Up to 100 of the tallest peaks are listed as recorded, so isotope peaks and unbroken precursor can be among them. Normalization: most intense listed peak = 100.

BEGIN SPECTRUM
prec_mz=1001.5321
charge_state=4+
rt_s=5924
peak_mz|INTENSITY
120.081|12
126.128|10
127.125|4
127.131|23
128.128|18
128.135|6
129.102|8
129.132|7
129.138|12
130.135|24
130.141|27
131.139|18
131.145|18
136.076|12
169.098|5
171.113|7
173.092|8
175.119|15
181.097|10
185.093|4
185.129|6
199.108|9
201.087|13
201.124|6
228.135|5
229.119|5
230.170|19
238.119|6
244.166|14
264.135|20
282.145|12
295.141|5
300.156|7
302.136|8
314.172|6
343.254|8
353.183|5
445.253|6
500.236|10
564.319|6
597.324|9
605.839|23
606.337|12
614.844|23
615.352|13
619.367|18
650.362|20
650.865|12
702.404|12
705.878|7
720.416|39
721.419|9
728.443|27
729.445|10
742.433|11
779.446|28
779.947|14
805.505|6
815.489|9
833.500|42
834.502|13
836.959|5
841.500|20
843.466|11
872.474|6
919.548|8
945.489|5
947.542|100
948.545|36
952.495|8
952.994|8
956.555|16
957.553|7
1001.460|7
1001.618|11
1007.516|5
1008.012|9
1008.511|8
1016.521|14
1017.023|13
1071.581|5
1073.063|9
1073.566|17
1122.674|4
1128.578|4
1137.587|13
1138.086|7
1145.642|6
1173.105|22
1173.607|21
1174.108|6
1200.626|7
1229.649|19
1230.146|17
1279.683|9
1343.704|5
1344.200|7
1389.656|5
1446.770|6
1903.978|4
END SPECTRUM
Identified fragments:
m/z 947.542: b6
m/z 833.500: b5
m/z 720.416: b4
m/z 948.545: b6 iso1
m/z 779.446: y12^2
m/z 728.443: y7
m/z 130.141: reporter
m/z 130.135: reporter
m/z 127.131: reporter
m/z 1173.105: y19^2
m/z 1173.607: y19^2 iso1
m/z 230.170: intact tag
m/z 1229.649: y20^2
m/z 128.128: reporter
m/z 131.139: reporter
m/z 131.145: reporter
m/z 619.367: b3
m/z 1073.566: y17^2 iso1
m/z 1230.146: y20^2 iso1
m/z 956.555: y9
m/z 175.119: y1
m/z 779.947: y12^2 iso1
m/z 1016.521: y16^2
m/z 201.087: internal AE
m/z 834.502: b5 iso1
m/z 1137.587: y18^2
m/z 1017.023: y16^2 iso1
m/z 120.081: F immonium
m/z 702.404: b4-H2O
m/z 129.138: reporter
m/z 282.145: internal PTT-H2O
m/z 843.466: y8
m/z 500.236: internal PTTAE
m/z 181.097: internal PT-H2O
m/z 729.445: y7 iso1
m/z 126.128: reporter
m/z 721.419: b4 iso1
m/z 1073.063: y17^2
m/z 815.489: b5-H2O
m/z 1008.012: y16-NH3^2
m/z 199.108: internal PT
m/z 1008.511: y16-NH3^2 iso1
m/z 952.994: y15^2 iso1
m/z 952.495: y15^2
m/z 343.254: b1
m/z 302.136: internal TAE
m/z 173.092: internal TA
m/z 919.548: a6
m/z 1138.086: y18^2 iso1
m/z 129.132: reporter
m/z 957.553: y9 iso1
m/z 171.113: internal AV
m/z 1200.626: y11
m/z 300.156: internal PTT
m/z 1344.200: y22^2 iso1
m/z 201.124: internal EV-CO
m/z 805.505: a5
m/z 185.129: internal IA
m/z 445.253: y4
m/z 872.474: y14^2
m/z 1174.108: y19^2 iso2
m/z 314.172: internal IAE
m/z 1145.642: b8
m/z 1446.770: b11
m/z 128.135: reporter
m/z 1071.581: y10
m/z 228.135: internal IN
m/z 229.119: internal EV
m/z 1343.704: y22^2
m/z 836.959: y13^2
m/z 1007.516: y16-H2O^2
m/z 1128.578: y18-H2O^2
m/z 127.125: reporter
m/z 1903.978: y15
Peptide: [+229.1629]-IFETINPTTAEVIAEIQC[+57.0215]ADK[+229.1629]EDIDIAVQAAR [0.99]
Mods: a TMT 6/10/11-plex tag on the N-terminus, carbamidomethylation on C18 and a TMT 6/10/11-plex tag on K21; Molecular formula: C169[13C]8H290N42[15N]2O58S; Calculated monoisotopic mass: 4002.1025 Da; Bond coverage: 24 of 31; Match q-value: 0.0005

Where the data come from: Species of origin: Drosophila melanogaster. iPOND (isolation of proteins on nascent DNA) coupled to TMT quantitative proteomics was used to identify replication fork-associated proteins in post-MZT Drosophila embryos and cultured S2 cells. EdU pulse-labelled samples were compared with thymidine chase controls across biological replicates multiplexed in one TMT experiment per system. Enzymatic digestion was performed using trypsin. Frag. method: HCD.